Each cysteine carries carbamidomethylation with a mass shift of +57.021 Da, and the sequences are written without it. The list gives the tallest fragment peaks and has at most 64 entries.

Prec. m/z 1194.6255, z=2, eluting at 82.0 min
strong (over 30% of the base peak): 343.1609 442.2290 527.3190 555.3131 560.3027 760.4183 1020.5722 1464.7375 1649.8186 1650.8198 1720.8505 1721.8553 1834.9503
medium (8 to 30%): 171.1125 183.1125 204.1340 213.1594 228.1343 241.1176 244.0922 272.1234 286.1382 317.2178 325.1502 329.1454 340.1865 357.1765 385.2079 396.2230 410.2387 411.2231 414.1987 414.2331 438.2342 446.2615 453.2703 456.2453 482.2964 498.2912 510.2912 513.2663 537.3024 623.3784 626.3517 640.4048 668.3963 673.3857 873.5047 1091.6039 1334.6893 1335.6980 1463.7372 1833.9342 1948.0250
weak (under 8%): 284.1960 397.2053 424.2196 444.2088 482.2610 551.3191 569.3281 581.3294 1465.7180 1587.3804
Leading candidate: GLGDVLIAWENEAFLSLNELGK
Match probability: 0.99
Close rivals: -
Modified residues: none
Molecular formula: C109H170N26O34
Monoisotopic mass: 2387.2373 Da
Precursor mass error: -0.3 ppm
Share of listed intensity explained: 68%
Observed mass: 2387.236 Da
Stretches of unproven order: G1-L2, N11-E12, G21-K22
Marked peaks: b2 (171.1125); y2 (204.1340); internal-VL (213.1594); b3 (228.1343); internal-EN (244.0922); internal-GDV (272.1234); internal-LGD (286.1382); y3 (317.2178); b4-H2O (325.1502); b4 (343.1609); internal-LNE (357.1765); internal-LGDV (385.2079); internal-NELG (414.1987); a5 (414.2331); b5-H2O (424.2196); b5 (442.2290); internal-SLNE (444.2088); y4 (446.2615); a6 (527.3190); b6-H2O (537.3024); b6 (555.3131); y5 (560.3027); a7 (640.4048); b7 (668.3963); y6 (673.3857); y7 (760.4183); y8 (873.5047); y9 (1020.5722); y10 (1091.6039); y12 (1334.6893); y12 isotope (1335.6980); y13 (1463.7372); y13 isotope (1464.7375); y14 (1649.8186); y14 isotope (1650.8198); y15 (1720.8505); y16 (1833.9342)

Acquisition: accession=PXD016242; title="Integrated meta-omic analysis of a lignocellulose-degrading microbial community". Sample details: organism: SEM1b microbial consortium (Ruminiclostridium thermocellum, Coprothermobacter proteolyticus, Methanothermobacter thermautotrophicus and others); material: cells from culture; medium: spruce cellulose medium; time: 13 h. Proteins were cut into peptides with trypsin. The mass spectrometer used was Q Exactive, with HCD as the fragmentation method.